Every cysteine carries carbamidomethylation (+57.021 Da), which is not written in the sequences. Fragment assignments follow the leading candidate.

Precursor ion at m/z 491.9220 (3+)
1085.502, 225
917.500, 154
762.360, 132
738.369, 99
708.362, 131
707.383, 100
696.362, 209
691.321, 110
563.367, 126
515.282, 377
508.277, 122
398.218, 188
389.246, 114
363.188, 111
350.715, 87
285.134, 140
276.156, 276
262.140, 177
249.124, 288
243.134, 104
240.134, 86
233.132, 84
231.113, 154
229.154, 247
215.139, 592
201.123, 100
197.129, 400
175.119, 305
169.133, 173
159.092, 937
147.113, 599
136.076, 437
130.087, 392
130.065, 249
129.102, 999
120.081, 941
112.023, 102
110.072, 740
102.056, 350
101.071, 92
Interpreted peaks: immonium Q at 101.07, immonium E at 102.06, immonium H at 110.07, immonium F at 120.08, y_1-H2O at 129.10, y_1-NH3 at 130.09, y_1 at 147.11, immonium W at 159.09, y_2 at 276.16, internal LFH at 398.22, y_6 at 691.32, y_7 at 762.36, y_9 at 1085.50
Sequence: KLFHWADQTAEK
Chance of being right: 90%
Calculated monoisotopic mass: 1472.7412 Da
Cleavages seen: 5 of 11
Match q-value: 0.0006
Source protein: Lysine--tRNA ligase (lysK, S6A0Z2)
Order not fixed by the main ion series: K1-F3, H4-W5, D7-A10

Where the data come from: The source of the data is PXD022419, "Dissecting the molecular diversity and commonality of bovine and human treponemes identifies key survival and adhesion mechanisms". Experimental condition: organism: Treponema pedis; material: cell pellet. Protease: trypsin. Spectrometer: Q Exactive.